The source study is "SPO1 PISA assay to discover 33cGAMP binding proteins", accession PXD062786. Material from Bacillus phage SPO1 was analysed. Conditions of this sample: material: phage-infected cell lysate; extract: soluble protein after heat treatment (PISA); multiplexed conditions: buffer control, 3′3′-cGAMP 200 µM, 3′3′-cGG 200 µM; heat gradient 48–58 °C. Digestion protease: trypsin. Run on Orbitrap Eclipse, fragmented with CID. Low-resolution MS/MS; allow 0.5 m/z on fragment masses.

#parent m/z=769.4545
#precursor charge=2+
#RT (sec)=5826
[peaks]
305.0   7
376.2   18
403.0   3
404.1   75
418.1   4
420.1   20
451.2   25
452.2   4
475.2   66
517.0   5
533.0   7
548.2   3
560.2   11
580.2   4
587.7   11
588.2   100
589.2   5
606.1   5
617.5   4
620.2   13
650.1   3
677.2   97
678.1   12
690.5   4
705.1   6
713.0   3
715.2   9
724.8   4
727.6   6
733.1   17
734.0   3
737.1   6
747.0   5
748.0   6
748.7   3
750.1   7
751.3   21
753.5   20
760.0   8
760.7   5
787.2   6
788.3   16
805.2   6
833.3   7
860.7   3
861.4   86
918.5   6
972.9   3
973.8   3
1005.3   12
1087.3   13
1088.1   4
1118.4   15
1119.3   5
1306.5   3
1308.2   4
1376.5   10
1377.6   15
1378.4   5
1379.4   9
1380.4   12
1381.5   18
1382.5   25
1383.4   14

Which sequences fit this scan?
(+304.21)-DLSLQPEK(+304.21), almost certain, 99%

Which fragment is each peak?
y3	677.2
b5	861.4
y1	451.2
b1	420.1
b4	733.1
y4-17	788.3
y7	1118.4
b7	1087.3
b3	620.2
y3+i	678.1
y6	1005.3
y7(2+)	560.2
b4-18	715.2
b2	533.0
a5	833.3
y4-18	787.2
y4	805.2
y7+i	1119.3
y2	580.2
b7+i	1088.1
y1+i	452.2
b4+i	734.0
y4(2+)	403.0

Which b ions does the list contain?
b1, b2, b3, b4, b5 and b7.